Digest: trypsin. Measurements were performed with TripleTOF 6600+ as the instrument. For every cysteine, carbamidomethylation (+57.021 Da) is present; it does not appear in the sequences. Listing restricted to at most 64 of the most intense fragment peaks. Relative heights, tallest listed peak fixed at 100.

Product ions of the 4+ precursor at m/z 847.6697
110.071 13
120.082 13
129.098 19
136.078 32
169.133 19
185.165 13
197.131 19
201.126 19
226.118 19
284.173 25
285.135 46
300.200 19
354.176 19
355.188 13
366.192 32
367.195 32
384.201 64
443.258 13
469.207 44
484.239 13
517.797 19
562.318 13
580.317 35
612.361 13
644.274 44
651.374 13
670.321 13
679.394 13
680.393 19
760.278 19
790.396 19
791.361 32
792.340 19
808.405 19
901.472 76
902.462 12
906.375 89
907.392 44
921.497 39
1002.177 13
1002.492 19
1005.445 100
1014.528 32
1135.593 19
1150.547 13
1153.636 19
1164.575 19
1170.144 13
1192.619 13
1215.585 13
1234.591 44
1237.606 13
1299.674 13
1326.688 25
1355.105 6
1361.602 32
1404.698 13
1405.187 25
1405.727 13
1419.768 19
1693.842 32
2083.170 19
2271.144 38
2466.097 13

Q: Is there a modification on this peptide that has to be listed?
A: None.

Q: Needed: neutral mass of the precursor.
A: M = (m/z − 1.00728) × 4 = 3386.650 Da.

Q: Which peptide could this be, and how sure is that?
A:
1. HFVPVVNQIEYHPQLPQQDLVDFCAEHK (secure)

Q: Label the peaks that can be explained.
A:
- 1005.445: y8
- 906.375: y7
- 901.472: b15^2+
- 384.201: b3
- 285.135: b2
- 469.207: PQQD internal
- 644.274: y5
- 921.497: b8
- 580.317: b5
- 136.078: imm(Y)
- 366.192: b3-H2O
- 791.361: y6
- 1361.602: y11
- 284.173: y2
- 1326.688: b11
- 226.118: PQ internal
- 354.176: PQQ internal
- 517.797: b9^2+
- 1135.593: b19^2+
- 1002.177: y25^3+
- 110.071: imm(H)
- 120.082: imm(F)
- 562.318: b5-H2O
- 679.394: b6
- 1404.698: y23^2+

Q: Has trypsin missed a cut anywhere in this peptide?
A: No missed cleavages.